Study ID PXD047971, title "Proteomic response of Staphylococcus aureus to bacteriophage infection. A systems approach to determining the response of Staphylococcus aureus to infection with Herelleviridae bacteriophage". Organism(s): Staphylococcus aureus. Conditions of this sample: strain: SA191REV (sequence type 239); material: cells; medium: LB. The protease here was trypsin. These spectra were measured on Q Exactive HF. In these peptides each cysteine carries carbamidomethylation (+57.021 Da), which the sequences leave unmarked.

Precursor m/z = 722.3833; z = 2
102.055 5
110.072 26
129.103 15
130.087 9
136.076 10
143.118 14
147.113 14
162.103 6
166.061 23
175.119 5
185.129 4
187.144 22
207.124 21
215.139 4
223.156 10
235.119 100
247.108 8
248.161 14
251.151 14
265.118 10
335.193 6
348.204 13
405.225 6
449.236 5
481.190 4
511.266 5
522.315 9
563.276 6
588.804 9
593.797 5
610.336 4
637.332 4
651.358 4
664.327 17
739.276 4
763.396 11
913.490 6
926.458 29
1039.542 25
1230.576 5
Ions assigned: 147.113 [y1] | 248.161 [y2] | 335.193 [y3] | 449.236 [y4] | 563.276 [y5] | 664.327 [y6] | 763.396 [y7] | 926.458 [y8] | 1039.542 [y9] | 588.804 [y10++] | 637.332 [y11++] | 405.225 [b4] | 129.103 [y1-H2O] | 130.087 [y1-NH3] | 511.266 [y9-H2O++] | 143.118 [a2] | 207.124 [int PH-CO] | 223.156 [int HL-CO] | 235.119 [int PH] | 251.151 [int HL] | 348.204 [int IPH] | 610.336 [int PHLYV] | 110.072 [immonium H] | 136.076 [immonium Y]
Match: GIPHLYVTNNSTK
ID confidence: 99%
Mods: none; Chemical formula: C64H102N18O20; Explained intensity: 76%; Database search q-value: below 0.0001; Species: Staphylococcus aureus; Neutral mass: 1442.752 Da; Order taken from the database: G1-I2